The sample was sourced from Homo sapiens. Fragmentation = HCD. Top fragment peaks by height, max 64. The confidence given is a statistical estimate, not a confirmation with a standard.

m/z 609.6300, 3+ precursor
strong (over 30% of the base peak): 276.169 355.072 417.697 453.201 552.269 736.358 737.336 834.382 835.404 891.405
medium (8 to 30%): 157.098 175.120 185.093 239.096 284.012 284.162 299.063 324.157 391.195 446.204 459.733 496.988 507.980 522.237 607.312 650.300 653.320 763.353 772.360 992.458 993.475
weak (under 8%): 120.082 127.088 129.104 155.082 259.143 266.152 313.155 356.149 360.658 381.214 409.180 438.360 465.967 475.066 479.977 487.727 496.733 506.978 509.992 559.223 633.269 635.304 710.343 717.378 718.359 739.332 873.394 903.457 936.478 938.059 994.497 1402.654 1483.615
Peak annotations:
y1 +R: 175.120
y2 +T: 276.169
y3 +D: 391.195
y4 +M: 522.237
y5 +Q: 650.300
y6 +S: 737.336
y7 +P: 834.382
y7++: 417.697
y8 +G: 891.405
y8++: 446.204
y9 +T: 992.458
y9++: 496.733
y14++: 772.360
b2 +SP: 185.093
b3 +V: 284.162
b4 +P: 381.214
b6 +PE: 607.312
b7 +E: 736.358
b9 +VT: 936.478
y2-NH3: 259.143
y5-NH3: 633.269
y6-NH3++: 360.658
y7-NH3++: 409.180
y8-H2O: 873.394
y9-H2O++: 487.727
y14-H2O++: 763.353
b3-H2O: 266.152
a2: 157.098
int(GP-CO): 127.088
int(GP): 155.082
int(PSQ): 313.155
int(PPE): 324.157
int(PEE): 356.149
int(PPEE): 453.201
int(PPEEV): 552.269
int(PSQMD): 559.223
int(PPEEVT): 653.320
Best candidate: SPVPPEEVTGPSQMDTR - very high, 99%
Molecular formula: C76H123N21O29S
Monoisotopic mass: 1825.8516 Da
Precursor mass error: +9.0 ppm
Cleavages seen: 14 of 16
Protein: Transcription factor ETV7 (ETV7, Q9Y603)
Location: 139-155
Species: Homo sapiens
Measured neutral mass: 1825.868 Da